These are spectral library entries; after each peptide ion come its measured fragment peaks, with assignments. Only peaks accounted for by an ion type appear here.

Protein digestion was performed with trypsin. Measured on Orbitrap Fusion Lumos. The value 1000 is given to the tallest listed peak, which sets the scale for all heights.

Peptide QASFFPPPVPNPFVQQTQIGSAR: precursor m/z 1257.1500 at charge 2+
BEGIN PEAKS
120.080 = 25 = immonium F
175.117 = 13 = y1
200.102 = 17 = b2
269.123 = 21 = b3-H2O
287.136 = 12 = b3
294.180 = 20 = int. PPV
390.206 = 23 = y4
391.234 = 97 = int. PPPV
416.191 = 33 = b4-H2O
417.176 = 20 = b4-NH3
434.199 = 13 = b4
563.262 = 15 = b5-H2O
564.254 = 15 = b5-NH3
581.268 = 15 = b5
602.330 = 15 = int. PPPVPN
869.972 = 12 = y16^2+
971.490 = 12 = b9
988.519 = 48 = y9
1087.586 = 13 = y10
1331.702 = 60 = y12
1542.796 = 270 = y14
1738.893 = 14 = y16
1835.968 = 282 = y17
1933.022 = 1000 = y18
2080.083 = 60 = y19
END PEAKS
ID confidence: 99%

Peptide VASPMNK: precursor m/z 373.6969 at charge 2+
BEGIN PEAKS
104.053 = 151 = immonium M
129.102 = 406 = y1-H2O
130.086 = 88 = y1-NH3
143.118 = 986 = a2
147.113 = 169 = y1
153.102 = 74 = b2-H2O
157.097 = 261 = int. SP-CO
159.076 = 67 = int. AS
167.080 = 73 = int. SP-H2O
171.113 = 635 = b2
185.092 = 191 = int. SP
201.105 = 184 = int. PM-CO
229.100 = 198 = int. PM
243.145 = 100 = y2-H2O
244.129 = 259 = y2-NH3
245.128 = 267 = y4^2+
258.144 = 56 = b3
261.155 = 906 = y2
343.142 = 284 = int. PMN
392.195 = 346 = y3
430.174 = 116 = int. SPMN
471.238 = 67 = y4-H2O
472.223 = 177 = y4-NH3
489.248 = 1000 = y4
558.268 = 81 = y5-H2O
559.257 = 65 = y5-NH3
576.280 = 541 = y5
629.305 = 171 = y6-H2O
647.316 = 348 = y6
END PEAKS
ID confidence: 99%

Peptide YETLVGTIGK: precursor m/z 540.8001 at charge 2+
BEGIN PEAKS
102.055 = 54 = immonium E
129.102 = 61 = y1-H2O
136.075 = 1000 = immonium Y
147.113 = 53 = y1
187.144 = 101 = int. TL-CO
204.134 = 211 = y2
215.138 = 93 = int. TL
265.118 = 810 = a2
293.113 = 442 = b2
317.218 = 150 = y3
376.148 = 130 = b3-H2O
394.160 = 151 = b3
418.265 = 65 = y4
457.275 = 61 = y5-H2O
475.287 = 431 = y5
556.349 = 47 = y6-H2O
574.354 = 492 = y6
687.438 = 236 = y7
770.472 = 62 = y8-H2O
788.486 = 771 = y8
899.518 = 113 = y9-H2O
917.531 = 175 = y9
END PEAKS
ID confidence: 99%

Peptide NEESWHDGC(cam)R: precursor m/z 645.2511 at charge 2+
BEGIN PEAKS
102.055 = 121 = immonium E
110.071 = 128 = immonium H
158.092 = 47 = y1-NH3
159.091 = 170 = immonium W
175.119 = 216 = y1
216.097 = 356 = a2
226.082 = 188 = b2-H2O
227.065 = 57 = b2-NH3
244.092 = 484 = b2
356.107 = 88 = b3-NH3
373.134 = 209 = b3
392.170 = 866 = y3
442.156 = 82 = b4-H2O
460.166 = 92 = b4
507.197 = 585 = y4
813.307 = 91 = y6-NH3
830.334 = 593 = y6
917.366 = 1000 = y7
1028.394 = 331 = y8-H2O
1046.407 = 708 = y8
1157.440 = 169 = y9-H2O
1175.453 = 189 = y9
END PEAKS
ID confidence: 99%